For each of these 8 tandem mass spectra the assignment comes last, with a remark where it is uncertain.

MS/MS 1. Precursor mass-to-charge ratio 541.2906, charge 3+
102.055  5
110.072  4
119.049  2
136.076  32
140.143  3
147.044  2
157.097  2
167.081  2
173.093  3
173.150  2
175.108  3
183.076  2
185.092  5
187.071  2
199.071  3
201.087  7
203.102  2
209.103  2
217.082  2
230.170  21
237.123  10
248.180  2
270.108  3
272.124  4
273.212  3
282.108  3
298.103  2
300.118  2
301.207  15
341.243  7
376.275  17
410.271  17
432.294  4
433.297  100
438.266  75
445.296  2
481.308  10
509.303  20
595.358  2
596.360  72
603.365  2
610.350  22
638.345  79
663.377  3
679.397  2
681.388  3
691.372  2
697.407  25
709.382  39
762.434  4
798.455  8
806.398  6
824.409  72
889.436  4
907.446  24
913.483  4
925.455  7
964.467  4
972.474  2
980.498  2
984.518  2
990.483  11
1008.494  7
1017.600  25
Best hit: [TMT6plex]-AHAEADTTYGK[TMT6plex]
Match confidence: 0.99
Protein match: Small ribosomal subunit protein uS3 (rpsC, P66552)
Measured neutral mass: 1620.850 Da
Labelled peaks: 102.055 -> E immonium | 110.072 -> H immonium | 136.076 -> Y immonium | 173.093 -> int(AE-CO) | 175.108 -> int(TT-CO) | 183.076 -> int(AE-H2O) | 185.092 -> int(TT-H2O) | 187.071 -> int(AD) | 199.071 -> int(DT-H2O) | 201.087 -> int(AE) | 203.102 -> int(TT) | 209.103 -> int(HA) | 217.082 -> int(DT) | 230.170 -> cleaved tag | 272.124 -> int(AEA) | 273.212 -> a1 | 301.207 -> b1 | 376.275 -> y1 | 410.271 -> a2 | 433.297 -> y2 | 438.266 -> b2 | 481.308 -> a3 | 509.303 -> b3 | 596.360 -> y3 | 610.350 -> a4 | 638.345 -> b4 | 679.397 -> y4-H2O | 681.388 -> a5 | 691.372 -> b5-H2O | 697.407 -> y4 | 709.382 -> b5 | 798.455 -> y5 | 806.398 -> b6-H2O | 824.409 -> b6 | 907.446 -> b7-H2O | 913.483 -> y6 | 925.455 -> b7 | 984.518 -> y7 | 1008.494 -> b8-H2O

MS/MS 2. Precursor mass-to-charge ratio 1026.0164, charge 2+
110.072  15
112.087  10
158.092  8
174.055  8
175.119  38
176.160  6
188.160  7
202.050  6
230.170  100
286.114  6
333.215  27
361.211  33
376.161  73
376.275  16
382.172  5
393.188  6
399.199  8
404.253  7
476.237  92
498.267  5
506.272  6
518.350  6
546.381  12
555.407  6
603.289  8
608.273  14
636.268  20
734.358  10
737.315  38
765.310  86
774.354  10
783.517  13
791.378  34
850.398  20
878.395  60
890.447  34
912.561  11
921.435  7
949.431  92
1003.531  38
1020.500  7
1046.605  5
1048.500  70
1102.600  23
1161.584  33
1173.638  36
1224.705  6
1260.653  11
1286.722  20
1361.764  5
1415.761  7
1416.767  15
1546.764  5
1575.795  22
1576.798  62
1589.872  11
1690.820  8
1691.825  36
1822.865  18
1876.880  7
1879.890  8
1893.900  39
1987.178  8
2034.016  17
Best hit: [TMT6plex]-MDC[Carbamidomethyl]EIAVIVGGGNIW[Dioxidation]R
Match confidence: 0.90
Protein match: Uridylate kinase (pyrH, P65935)
Measured neutral mass: 2050.018 Da
Labelled peaks: 112.087 -> R-NH3 immonium | 158.092 -> y1-NH3 | 175.119 -> y1 | 230.170 -> cleaved tag | 286.114 -> int(GGGN) | 333.215 -> a1 | 361.211 -> b1 | 376.161 -> y2-NH3 | 393.188 -> y2 | 476.237 -> b2 | 506.272 -> y3 | 603.289 -> y4-NH3 | 608.273 -> a3 | 636.268 -> b3 | 734.358 -> y6 | 737.315 -> a4 | 765.310 -> b4 | 774.354 -> y7-NH3 | 791.378 -> y7 | 850.398 -> a5 | 878.395 -> b5 | 890.447 -> y8 | 921.435 -> a6 | 949.431 -> b6 | 1003.531 -> y9 | 1020.500 -> a7 | 1048.500 -> b7 | 1102.600 -> y10 | 1161.584 -> b8 | 1173.638 -> y11 | 1260.653 -> b9 | 1286.722 -> y12 | 1415.761 -> y13 | 1575.795 -> y14 | 1690.820 -> y15

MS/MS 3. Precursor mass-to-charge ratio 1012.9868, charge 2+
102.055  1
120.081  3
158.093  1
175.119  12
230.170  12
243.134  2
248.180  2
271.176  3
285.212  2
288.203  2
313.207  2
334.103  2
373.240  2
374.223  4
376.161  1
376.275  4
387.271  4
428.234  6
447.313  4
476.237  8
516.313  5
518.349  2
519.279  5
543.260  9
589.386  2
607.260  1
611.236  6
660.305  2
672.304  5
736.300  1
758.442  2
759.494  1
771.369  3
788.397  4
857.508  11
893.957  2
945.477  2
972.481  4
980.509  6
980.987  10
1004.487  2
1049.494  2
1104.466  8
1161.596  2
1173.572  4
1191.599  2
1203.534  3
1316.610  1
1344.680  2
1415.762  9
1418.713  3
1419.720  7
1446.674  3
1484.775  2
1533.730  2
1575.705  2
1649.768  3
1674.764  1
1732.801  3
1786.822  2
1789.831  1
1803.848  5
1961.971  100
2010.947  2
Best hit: [TMT6plex]-M[Oxidation]DDEVW[Dioxidation]DVLEEVIR
Match confidence: 0.85
Measured neutral mass: 2023.959 Da
Labelled peaks: 102.055 -> E immonium | 158.093 -> y1-NH3 | 175.119 -> y1 | 230.170 -> cleaved tag | 271.176 -> y2-NH3 | 288.203 -> y2 | 387.271 -> y3 | 428.234 -> b2-CH4SO | 516.313 -> y4 | 543.260 -> b3-CH4SO | 607.260 -> b3 | 672.304 -> b4-CH4SO | 736.300 -> b4 | 758.442 -> y6 | 771.369 -> b5-CH4SO | 857.508 -> y7 | 980.987 -> p-CH4SO++ | 1104.466 -> b7-CH4SO | 1173.572 -> y9-NH3 | 1203.534 -> b8-CH4SO | 1316.610 -> b9-CH4SO | 1418.713 -> y11 | 1533.730 -> y12

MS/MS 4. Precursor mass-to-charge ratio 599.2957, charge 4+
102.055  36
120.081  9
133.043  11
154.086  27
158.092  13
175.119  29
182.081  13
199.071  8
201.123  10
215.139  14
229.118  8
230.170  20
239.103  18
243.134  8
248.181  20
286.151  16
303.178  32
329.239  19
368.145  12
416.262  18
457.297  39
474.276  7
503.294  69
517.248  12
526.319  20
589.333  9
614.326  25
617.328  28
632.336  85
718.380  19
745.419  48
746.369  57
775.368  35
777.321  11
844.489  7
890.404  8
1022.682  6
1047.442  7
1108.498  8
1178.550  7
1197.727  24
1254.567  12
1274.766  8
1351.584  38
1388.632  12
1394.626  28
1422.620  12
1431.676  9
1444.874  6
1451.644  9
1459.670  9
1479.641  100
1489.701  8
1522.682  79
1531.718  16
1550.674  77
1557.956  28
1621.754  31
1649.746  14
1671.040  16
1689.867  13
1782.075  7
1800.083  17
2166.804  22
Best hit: [TMT6plex]-VQC[Carbamidomethyl]EVPQENAGAVIESLGAR + a calcium ion in place of two protons (+37.947 Da) (site open)
Match confidence: 0.90
Measured neutral mass: 2393.154 Da
Labelled peaks: 102.055 -> E immonium | 133.043 -> C(cam) immonium | 158.092 -> y1-NH3 | 175.119 -> y1 | 201.123 -> int(SL) | 215.139 -> int(IE-CO) | 229.118 -> int(EV) | 230.170 -> cleaved tag | 243.134 -> int(IE) | 286.151 -> y3-NH3 | 303.178 -> y3 | 329.239 -> b1 | 416.262 -> y4 | 457.297 -> b2 | 503.294 -> y5 | 589.333 -> a3 | 614.326 -> y6-H2O | 617.328 -> b3 | 632.336 -> y6 | 718.380 -> a4 | 745.419 -> y7 | 746.369 -> b4 | 775.368 -> y15++ | 844.489 -> y8 | 1351.584 -> b9 | 1394.626 -> a10 | 1422.620 -> b10 | 1451.644 -> a11 | 1479.641 -> b11 | 1522.682 -> a12 | 1531.718 -> y15-H2O | 1550.674 -> b12 | 1621.754 -> a13 | 1649.746 -> b13

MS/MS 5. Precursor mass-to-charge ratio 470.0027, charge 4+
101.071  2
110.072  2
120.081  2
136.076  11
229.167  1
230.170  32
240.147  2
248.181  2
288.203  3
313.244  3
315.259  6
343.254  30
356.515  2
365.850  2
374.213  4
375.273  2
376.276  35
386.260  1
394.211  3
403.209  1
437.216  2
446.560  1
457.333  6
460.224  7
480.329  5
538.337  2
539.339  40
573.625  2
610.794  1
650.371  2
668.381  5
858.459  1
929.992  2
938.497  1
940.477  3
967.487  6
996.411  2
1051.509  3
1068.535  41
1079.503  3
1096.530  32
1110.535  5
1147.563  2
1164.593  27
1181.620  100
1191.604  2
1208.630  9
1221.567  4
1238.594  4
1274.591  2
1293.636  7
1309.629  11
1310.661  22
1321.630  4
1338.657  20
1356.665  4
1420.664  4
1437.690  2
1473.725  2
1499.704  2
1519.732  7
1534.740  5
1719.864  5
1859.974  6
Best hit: not identified
Measured neutral mass: 1875.982 Da

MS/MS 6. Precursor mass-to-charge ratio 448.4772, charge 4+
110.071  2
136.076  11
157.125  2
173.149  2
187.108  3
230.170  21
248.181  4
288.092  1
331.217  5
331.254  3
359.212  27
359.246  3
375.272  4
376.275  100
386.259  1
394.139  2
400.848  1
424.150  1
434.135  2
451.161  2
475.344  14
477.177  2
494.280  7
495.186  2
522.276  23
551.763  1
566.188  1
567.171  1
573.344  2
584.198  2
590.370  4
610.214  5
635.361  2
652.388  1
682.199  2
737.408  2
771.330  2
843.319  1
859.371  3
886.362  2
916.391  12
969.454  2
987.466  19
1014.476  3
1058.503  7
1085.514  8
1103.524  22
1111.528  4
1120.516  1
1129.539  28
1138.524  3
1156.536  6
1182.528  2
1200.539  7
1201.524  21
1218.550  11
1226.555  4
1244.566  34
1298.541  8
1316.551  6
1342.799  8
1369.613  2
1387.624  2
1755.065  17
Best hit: [TMT6plex]-EYLGEGVADDVK[TMT6plex] with a calcium ion in place of two protons (+37.947 Da) (unlocalised)
Match confidence: 0.90
Measured neutral mass: 1789.880 Da
Labelled peaks: 136.076 -> Y immonium | 230.170 -> cleaved tag | 331.217 -> a1 | 359.212 -> b1 | 359.246 -> y1-NH3 | 376.275 -> y1 | 475.344 -> y2 | 494.280 -> a2 | 522.276 -> b2 | 573.344 -> y3-NH3 | 590.370 -> y3 | 635.361 -> b3 | 859.371 -> b5 | 916.391 -> b6 | 1138.524 -> y9-H2O | 1156.536 -> y9 | 1201.524 -> b9 | 1298.541 -> b10-H2O | 1316.551 -> b10

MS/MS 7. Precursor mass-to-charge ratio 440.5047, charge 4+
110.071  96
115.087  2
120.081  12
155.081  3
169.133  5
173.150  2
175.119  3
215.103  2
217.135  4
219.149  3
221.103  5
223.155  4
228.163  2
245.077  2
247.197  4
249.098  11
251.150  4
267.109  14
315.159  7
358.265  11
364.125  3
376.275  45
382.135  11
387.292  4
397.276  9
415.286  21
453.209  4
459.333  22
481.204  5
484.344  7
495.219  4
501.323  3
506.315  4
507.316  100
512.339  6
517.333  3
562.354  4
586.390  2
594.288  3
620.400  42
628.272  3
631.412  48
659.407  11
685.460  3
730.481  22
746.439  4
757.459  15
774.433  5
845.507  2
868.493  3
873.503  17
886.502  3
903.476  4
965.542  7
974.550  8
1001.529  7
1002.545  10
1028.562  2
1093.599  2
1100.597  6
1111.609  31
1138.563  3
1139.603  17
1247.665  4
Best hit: [TMT6plex]-KGPFVDEHLMK[TMT6plex]
Match confidence: 0.98
Protein match: Small ribosomal subunit protein uS19 (rpsS, P66493)
Measured neutral mass: 1757.990 Da
Labelled peaks: 110.071 -> H immonium | 120.081 -> F immonium | 155.081 -> int(GP) | 215.103 -> int(VD) | 223.155 -> int(HL-CO) | 245.077 -> int(DE) | 249.098 -> int(EH-H2O) | 251.150 -> int(HL) | 267.109 -> int(EH) | 358.265 -> b1 | 364.125 -> int(DEH-H2O) | 376.275 -> y1 | 382.135 -> int(DEH) | 387.292 -> a2 | 397.276 -> b2-H2O | 415.286 -> b2 | 481.204 -> int(VDEH) | 484.344 -> a3 | 495.219 -> int(DEHL) | 507.316 -> y2 | 512.339 -> b3 | 620.400 -> y3 | 631.412 -> a4 | 659.407 -> b4 | 757.459 -> y4 | 845.507 -> a6 | 868.493 -> y5-H2O | 873.503 -> b6 | 886.502 -> y5 | 974.550 -> a7 | 1001.529 -> y6 | 1002.545 -> b7 | 1100.597 -> y7 | 1111.609 -> a8 | 1139.603 -> b8 | 1247.665 -> y8

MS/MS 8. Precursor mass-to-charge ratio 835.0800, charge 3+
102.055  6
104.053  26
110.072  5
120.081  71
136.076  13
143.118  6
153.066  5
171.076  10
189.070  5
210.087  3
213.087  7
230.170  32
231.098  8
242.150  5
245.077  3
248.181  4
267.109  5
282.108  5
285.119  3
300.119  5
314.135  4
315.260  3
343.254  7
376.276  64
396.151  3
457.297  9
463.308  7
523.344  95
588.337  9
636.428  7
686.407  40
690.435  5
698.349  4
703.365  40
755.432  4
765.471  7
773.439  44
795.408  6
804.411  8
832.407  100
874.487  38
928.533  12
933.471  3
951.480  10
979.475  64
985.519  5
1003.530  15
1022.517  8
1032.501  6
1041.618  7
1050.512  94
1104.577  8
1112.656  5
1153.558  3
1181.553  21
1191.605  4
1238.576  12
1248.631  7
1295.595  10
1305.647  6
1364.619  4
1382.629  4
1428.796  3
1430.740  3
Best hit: [TMT6plex]-LNMDEFAM[Oxidation]GGSTETSYFK[TMT6plex] with an M+1 precursor
Match confidence: 0.90
Protein match: Glutamyl-tRNA(Gln) amidotransferase subunit A (gatA, P63488)
Measured neutral mass: 2502.218 Da (M+1 peak)
Labelled peaks: 102.055 -> E immonium | 104.053 -> M immonium | 120.081 -> F immonium | 136.076 -> Y immonium | 213.087 -> int(TE-H2O) | 230.170 -> cleaved tag | 231.098 -> int(TE) | 245.077 -> int(DE) | 315.260 -> a1 | 343.254 -> b1 | 376.276 -> y1 | 457.297 -> b2 | 523.344 -> y2 | 588.337 -> b3 | 686.407 -> y3 | 703.365 -> b4 | 755.432 -> y4-H2O | 773.439 -> y4 | 804.411 -> a5 | 832.407 -> b5 | 874.487 -> y5 | 951.480 -> a6 | 979.475 -> b6 | 985.519 -> y6-H2O | 1003.530 -> y6 | 1022.517 -> a7 | 1032.501 -> b7-H2O | 1050.512 -> b7 | 1104.577 -> y7 | 1191.605 -> y8 | 1248.631 -> y9 | 1305.647 -> y10

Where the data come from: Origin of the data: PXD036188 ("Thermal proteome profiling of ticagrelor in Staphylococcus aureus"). Derived from Staphylococcus aureus. The protein sample was treated with trypsin for digestion. The peptides were measured on Q Exactive.